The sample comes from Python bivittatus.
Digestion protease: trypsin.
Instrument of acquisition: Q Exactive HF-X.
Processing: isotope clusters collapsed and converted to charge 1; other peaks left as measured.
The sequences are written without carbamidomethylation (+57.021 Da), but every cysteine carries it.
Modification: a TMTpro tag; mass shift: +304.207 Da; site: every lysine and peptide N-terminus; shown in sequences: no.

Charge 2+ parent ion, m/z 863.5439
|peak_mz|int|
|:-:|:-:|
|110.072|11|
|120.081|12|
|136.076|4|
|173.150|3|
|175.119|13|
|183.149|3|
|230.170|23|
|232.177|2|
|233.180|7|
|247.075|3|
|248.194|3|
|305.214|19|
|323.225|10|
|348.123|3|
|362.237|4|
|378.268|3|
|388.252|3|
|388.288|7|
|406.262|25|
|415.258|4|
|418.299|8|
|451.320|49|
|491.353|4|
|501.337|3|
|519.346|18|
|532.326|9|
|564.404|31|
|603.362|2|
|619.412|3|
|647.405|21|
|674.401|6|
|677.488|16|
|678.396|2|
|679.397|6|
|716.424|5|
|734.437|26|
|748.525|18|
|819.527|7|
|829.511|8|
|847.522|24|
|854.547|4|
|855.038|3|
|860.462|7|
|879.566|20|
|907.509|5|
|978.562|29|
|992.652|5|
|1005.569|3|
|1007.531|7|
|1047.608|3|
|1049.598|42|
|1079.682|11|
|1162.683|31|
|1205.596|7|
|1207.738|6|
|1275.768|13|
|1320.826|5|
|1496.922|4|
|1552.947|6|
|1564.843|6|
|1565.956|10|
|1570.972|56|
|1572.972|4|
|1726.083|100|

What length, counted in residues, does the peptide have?
Peptide length = 10 residues.

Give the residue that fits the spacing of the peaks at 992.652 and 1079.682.
The spacing comes out at 87.030. That corresponds to serine (S), residue mass 87.032.

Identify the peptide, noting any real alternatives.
{"TIQSIMAIIK": 0.99}

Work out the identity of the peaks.
| m/z | ion |
|---|---|
| 305.214 | cleaved tag |
| 378.268 | a1 |
| 406.262 | b1 |
| 451.320 | y1 |
| 491.353 | a2 |
| 501.337 | b2-H2O |
| 519.346 | b2 |
| 564.404 | y2 |
| 619.412 | a3 |
| 647.405 | b3 |
| 677.488 | y3 |
| 716.424 | b4-H2O |
| 734.437 | b4 |
| 748.525 | y4 |
| 819.527 | a5 |
| 829.511 | b5-H2O |
| 847.522 | b5 |
| 855.038 | parent-NH3^2+ |
| 879.566 | y5 |
| 978.562 | b6 |
| 992.652 | y6 |
| 1049.598 | b7 |
| 1079.682 | y7 |
| 1162.683 | b8 |
| 1207.738 | y8 |
| 1275.768 | b9 |
| 1320.826 | y9 |
| 1726.083 | parent |

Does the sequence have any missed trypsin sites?
There are none.

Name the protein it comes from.
Guanine nucleotide-binding protein G(i) subunit alpha-2 (LOC103061739, A0A9F2PN49), residues 25 to 34.

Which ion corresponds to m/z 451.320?
At m/z 451.320 the ion is y1, which denotes the last residue (K), charge 1+.

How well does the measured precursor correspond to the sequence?
Error in ppm: +0.7 (calculated m/z 863.5433).